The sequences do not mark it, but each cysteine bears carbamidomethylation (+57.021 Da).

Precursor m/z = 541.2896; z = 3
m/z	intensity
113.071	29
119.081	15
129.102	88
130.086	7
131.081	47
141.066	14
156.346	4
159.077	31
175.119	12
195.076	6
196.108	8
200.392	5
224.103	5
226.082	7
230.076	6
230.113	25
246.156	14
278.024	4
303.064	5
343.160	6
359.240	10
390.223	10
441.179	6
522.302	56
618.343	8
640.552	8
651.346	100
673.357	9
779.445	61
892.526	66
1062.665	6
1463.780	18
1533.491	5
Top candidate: GTTQNDILKEYIAR
Confidence: secure
Molecular formula: C70H116N20O24
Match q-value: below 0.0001
Organism: Nitrososphaera viennensis
Neutral mass: 1620.847 Da
Order not shown by the fragments: G1-T2, T3-I7
Fragment ions: y1 +R at 175.119 | y2 +A at 246.156 | y3 +I at 359.240 | y4 +Y at 522.302 | y5 +E at 651.346 | y6 +K at 779.445 | y6²⁺ at 390.223 | y7 +L at 892.526 | y12 at 1463.780 | b2 +GT at 159.077 | y11-NH3²⁺ at 673.357 | b2-H2O at 141.066 | a2 at 131.081 | int(ND) at 230.076 | int(TQ) at 230.113 | int(NDI) at 343.160

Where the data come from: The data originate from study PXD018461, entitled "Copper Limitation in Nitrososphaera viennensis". Organism: Nitrososphaera viennensis EN76. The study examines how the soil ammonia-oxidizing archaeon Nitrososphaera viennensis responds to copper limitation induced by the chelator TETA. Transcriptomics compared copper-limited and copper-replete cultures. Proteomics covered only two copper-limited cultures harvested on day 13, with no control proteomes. Conditions of this sample: strain: EN76; material: cells; treatment: copper limitation (TETA chelator); time: 13 days; extract: TRIzol protein extract. Cleavage enzyme: trypsin. The peptides were measured on Q Exactive Plus. Note that fragments of known charge are reported as if singly charged.